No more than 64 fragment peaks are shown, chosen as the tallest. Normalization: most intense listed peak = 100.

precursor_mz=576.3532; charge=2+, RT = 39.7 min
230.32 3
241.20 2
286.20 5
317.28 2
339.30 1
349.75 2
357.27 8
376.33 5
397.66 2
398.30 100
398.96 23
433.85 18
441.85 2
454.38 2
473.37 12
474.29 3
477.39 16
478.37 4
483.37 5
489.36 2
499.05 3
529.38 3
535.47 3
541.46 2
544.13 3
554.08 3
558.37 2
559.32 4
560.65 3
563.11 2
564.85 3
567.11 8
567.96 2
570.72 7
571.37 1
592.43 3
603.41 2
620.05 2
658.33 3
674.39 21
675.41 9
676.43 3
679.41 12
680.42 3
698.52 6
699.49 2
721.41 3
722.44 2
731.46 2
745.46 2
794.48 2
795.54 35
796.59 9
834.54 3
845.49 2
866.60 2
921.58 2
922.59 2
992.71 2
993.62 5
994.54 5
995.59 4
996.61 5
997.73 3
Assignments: 286.20 -> b3, 357.27 -> b4, 376.33 -> y1, 398.30 -> y6^2, 433.85 -> y7^2, 454.38 -> b5, 473.37 -> y2, 474.29 -> y2+i, 483.37 -> y8^2, 679.41 -> b8, 698.52 -> y5, 699.49 -> y5+i, 795.54 -> y6, 796.59 -> y6+i
Suggested sequence: SVVAPPGAPK[TMT6plex]
Assignment confidence: firm
Molecular formula: C50[13C]4H91N12[15N]O14; Mass error: +0.5 ppm; Bonds covered: 6 of 9; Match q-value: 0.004; Precursor neutral mass: 1150.692 Da

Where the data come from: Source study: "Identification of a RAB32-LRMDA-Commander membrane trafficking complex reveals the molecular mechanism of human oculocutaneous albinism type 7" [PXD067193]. The specimen is from Homo sapiens. Proteolytic enzyme: trypsin. Fragmentation technique: CID. Fragments were measured at unit resolution, so match them within 0.5 m/z.